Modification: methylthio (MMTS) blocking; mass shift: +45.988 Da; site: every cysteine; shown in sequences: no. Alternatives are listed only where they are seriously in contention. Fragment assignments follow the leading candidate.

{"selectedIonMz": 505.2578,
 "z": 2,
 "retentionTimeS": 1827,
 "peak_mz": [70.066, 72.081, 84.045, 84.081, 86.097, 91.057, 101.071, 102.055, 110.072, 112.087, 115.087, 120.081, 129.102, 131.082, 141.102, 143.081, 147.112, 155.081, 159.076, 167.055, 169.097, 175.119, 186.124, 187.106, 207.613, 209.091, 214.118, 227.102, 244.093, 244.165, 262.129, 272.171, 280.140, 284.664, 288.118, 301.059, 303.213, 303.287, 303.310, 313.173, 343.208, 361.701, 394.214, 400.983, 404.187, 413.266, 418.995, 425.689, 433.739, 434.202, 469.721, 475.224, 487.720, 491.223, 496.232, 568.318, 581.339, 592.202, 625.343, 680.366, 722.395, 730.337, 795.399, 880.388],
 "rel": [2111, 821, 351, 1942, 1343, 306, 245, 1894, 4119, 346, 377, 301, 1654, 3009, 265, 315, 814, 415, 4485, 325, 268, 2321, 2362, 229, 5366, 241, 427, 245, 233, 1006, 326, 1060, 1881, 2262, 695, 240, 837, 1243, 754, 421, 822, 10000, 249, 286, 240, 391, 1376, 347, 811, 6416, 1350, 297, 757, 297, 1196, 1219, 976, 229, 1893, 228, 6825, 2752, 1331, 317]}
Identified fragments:
70.07	P immonium
84.05	E-18 immonium
101.07	Q immonium
102.06	E immonium
112.09	R-17 immonium
131.08	a(2)
141.10	internal AP-28
155.08	internal PG
159.08	b(2)
169.10	internal AP
175.12	y(1)
209.09	internal EP-18
227.10	internal EP
272.17	y(2)
284.66	y(5)^2+
288.12	b(3)
313.17	y(6)^2+
343.21	y(3)
361.70	y(7)^2+
568.32	y(5)
625.34	y(6)
722.40	y(7)
Leading candidate: SAEPGPQAPR
Reliability: 99%
PTMs: none
Molecular formula: C42H68N14O15
Cleavages seen: 7 of 9
Source protein: E3 SUMO-protein ligase PIAS4 (Pias4, Q9JM05)
Protein positions: 70-79
Order not fixed by the main ion series: S1-A2, P6-Q7

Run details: Taxon: Mus musculus. Anti-FLAG M2 co-immunoprecipitation from nuclear extracts of Tbl1x-3xFlag trophoblast stem cells; on-bead trypsin/LysC digestion; nano RSLC coupled to Orbitrap Fusion Lumos or Q Exactive HF. The digestion used trypsin. These are HCD spectra.